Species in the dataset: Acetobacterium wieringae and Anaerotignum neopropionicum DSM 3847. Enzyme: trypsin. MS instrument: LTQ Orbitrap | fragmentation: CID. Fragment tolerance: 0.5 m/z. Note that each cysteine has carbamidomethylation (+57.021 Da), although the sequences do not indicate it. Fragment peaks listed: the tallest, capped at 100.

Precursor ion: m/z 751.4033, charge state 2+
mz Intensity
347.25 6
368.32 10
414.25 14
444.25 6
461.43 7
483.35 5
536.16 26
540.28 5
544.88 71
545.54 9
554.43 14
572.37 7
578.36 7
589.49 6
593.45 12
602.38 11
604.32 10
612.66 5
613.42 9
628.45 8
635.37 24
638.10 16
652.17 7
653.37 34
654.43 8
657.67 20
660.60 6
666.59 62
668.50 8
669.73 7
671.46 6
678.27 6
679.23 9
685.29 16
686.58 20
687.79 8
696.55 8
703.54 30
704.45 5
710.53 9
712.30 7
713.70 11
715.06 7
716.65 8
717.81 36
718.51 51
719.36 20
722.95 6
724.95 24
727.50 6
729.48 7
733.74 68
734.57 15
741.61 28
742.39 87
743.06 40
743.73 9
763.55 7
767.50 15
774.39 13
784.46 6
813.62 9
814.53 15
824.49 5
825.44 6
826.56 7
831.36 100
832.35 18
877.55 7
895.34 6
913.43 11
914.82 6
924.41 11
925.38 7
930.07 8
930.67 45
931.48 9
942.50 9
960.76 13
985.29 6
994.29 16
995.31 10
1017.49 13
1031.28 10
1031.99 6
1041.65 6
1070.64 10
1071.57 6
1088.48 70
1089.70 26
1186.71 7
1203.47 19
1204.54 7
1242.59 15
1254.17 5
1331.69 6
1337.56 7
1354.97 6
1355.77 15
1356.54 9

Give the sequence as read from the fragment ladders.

Precursor at m/z 751.4033 and 2+, hence neutral mass 1500.792 Da.

Take water plus a proton (19.018) as the start and read the y series from the C-terminus:
y? 347.25: +328.23 = a stretch of undetermined residues
y? 703.54: +356.29 = a stretch of undetermined residues
y? 774.39: +70.85 = A
y? 831.36: +56.97 = G
y? 930.67: +99.31 = V
y? 1031.28: +100.61 = T
y? 1088.48: +57.20 = G
y? 1203.47: +114.99 = D
y? 1331.69: +128.22 = a gap consistent with K/Q, or A + G
From the last y ion to the intact peptide (MH+): 170.11 = a gap consistent with A + V, or G + L/I

With a proton (1.007) as the starting point, the b ladder from the N-terminus reads:
b? 414.25: +413.24 = a stretch of undetermined residues
b? 913.43: +499.18 = a stretch of undetermined residues
b? 1242.59: +329.16 = a stretch of undetermined residues
b? 1355.77: +113.18 = L/I
Spacing between the final b ion and MH+ minus water: 128.02 = K/Q

From b 913.43, y 703.54 and the neutral mass: 114.16 = N
From b 913.43, y 347.25 and the neutral mass: 242.13 = a gap consistent with E + L/I, or K/Q + N
From b 1242.59, y 347.25 and the neutral mass: 87.03 = S

So far the sequence reads [170.11 Da][128.22 Da]DGTVGAN[242.13 Da]SL(K/Q), with masses in place of the unread parts. Read L as L or I.

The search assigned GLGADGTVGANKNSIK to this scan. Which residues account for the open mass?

- GL: calculated 170.106, observed 170.11
- GA: calculated 128.059, observed 128.22
- KN: calculated 242.138, observed 242.13
The whole peptide comes to 1500.790 Da, against 1500.792 measured.

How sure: very strong
Assignments:
831.36  y8+
742.39  p-H2O++
544.88  y11++
1088.48  y11+
666.59  y14++
930.67  y9+
653.37  b8-H2O+
703.54  y6+
1203.47  y12+
832.35  y8+ isotope
638.10  y13++
685.29  y6-H2O+
1242.59  b14+
1355.77  b15+
414.25  b5+
774.39  y7+
602.38  y12++
913.43  b11+
1031.28  y10+
931.48  y9+ isotope
654.43  b8-H2O+ isotope
1204.54  y12+ isotope
1337.56  b15-H2O+
444.25  y4-NH3+
722.95  y15++
347.25  y3+
1331.69  y14+
895.34  b11-H2O+
704.45  y6+ isotope